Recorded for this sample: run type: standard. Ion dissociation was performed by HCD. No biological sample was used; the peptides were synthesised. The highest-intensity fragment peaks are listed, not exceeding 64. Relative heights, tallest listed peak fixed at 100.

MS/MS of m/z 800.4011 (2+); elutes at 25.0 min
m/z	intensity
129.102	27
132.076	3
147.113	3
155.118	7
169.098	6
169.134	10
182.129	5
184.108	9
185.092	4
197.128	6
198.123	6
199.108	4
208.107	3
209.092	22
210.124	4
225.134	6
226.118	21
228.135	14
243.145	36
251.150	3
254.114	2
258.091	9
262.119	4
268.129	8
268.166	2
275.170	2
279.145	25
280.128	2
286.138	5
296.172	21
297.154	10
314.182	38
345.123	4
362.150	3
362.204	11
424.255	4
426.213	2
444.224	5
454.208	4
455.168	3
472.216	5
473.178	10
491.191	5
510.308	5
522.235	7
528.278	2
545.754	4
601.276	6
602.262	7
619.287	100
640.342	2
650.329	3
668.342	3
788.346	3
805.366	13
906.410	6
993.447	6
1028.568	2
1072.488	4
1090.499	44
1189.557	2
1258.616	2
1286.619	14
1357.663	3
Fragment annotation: {"y1": 147.113, "y2": 275.170, "y3": 362.204, "y4": 522.235, "y5": 619.287, "y6": 805.366, "y7": 906.410, "y8": 993.447, "y9": 1090.499, "y9++": 545.754, "y10": 1189.557, "y11": 1286.619, "y12": 1357.663, "b2": 243.145, "b3": 314.182, "b5": 510.308, "y1-H2O": 129.102, "y5-H2O": 601.276, "y5-NH3": 602.262, "y6-NH3": 788.346, "y9-H2O": 1072.488, "b2-H2O": 225.134, "b2-NH3": 226.118, "b3-H2O": 296.172, "b3-NH3": 297.154, "AP internal": 169.098, "PV-CO internal": 169.134, "PS internal": 185.092, "PV internal": 197.128, "PC(+57.02) internal": 258.091, "PST-H2O internal": 268.129, "APV internal": 268.166, "PST internal": 286.138, "PC(+57.02)S internal": 345.123, "PSTW internal": 472.216, "PC(+57.02)SQ internal": 473.178, "PVPSTW internal": 668.342}
Peptide: NKAPVPSTWPC(+57.02)SQK (prob. 0.99)
Modifications: carbamidomethylation on C11
Error: +0.1 ppm
Bond coverage: 12 of 13
Precursor neutral mass: 1598.788 Da